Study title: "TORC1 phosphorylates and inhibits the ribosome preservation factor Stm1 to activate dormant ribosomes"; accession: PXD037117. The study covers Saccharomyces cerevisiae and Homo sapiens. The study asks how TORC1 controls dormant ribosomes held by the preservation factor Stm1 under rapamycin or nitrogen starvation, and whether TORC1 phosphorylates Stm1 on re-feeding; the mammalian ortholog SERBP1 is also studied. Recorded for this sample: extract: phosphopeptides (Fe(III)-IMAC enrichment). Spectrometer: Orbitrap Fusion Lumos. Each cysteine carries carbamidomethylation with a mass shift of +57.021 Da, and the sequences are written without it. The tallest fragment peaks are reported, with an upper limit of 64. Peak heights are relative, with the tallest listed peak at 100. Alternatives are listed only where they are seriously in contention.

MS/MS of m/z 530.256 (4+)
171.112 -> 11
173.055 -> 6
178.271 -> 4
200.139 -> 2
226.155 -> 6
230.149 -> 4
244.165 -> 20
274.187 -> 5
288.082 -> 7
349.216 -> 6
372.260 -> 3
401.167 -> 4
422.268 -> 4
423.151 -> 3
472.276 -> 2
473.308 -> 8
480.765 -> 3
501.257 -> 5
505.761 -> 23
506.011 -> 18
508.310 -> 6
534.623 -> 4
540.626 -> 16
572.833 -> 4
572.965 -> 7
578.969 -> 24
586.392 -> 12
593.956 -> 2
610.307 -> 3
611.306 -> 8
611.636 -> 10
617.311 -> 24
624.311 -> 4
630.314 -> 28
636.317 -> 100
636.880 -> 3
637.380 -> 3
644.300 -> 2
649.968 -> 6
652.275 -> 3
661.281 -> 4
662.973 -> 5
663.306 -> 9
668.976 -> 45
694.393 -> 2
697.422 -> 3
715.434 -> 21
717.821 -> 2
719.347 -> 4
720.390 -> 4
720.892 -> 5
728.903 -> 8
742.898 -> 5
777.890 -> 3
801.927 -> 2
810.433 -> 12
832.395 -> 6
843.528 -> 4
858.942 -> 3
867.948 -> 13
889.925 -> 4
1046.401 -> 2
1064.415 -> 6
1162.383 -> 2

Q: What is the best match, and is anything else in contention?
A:
1. LGDDYS(ph)DKETAKEITKPK (confidence 0.99)

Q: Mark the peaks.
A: 668.976 is y17 3+ | 505.761 is p-H3PO4 4+ | 715.434 is y6 | 244.165 is y2 | 506.011 is p-H3PO4 4+ isotope | 867.948 is y15-H3PO4 2+ | 586.392 is y5 | 810.433 is y14-H3PO4 2+ | 171.112 is b2 | 473.308 is y4 | 728.903 is y13-H3PO4 2+ | 288.082 is internal-GDD | 508.310 is y9 2+ | 649.968 is y16 3+ | 349.216 is y6-H2O 2+ | 226.155 is y2-H2O | 843.528 is y7 | 422.268 is y7 2+ | 401.167 is b4 | 572.833 is y10 2+ | 697.422 is y6-H2O | 777.890 is y13 2+ | 637.380 is y11 2+ isotope | 636.880 is y11 2+ | 372.260 is y3 | 694.393 is y12 2+ | 472.276 is internal-KEIT | 717.821 is b13-H3PO4 2+

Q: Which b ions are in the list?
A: b2 and b4.

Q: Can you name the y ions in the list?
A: y2, y3, y4, y5, y6, y7, y9, y10, y11, y12, y13, y16 and y17.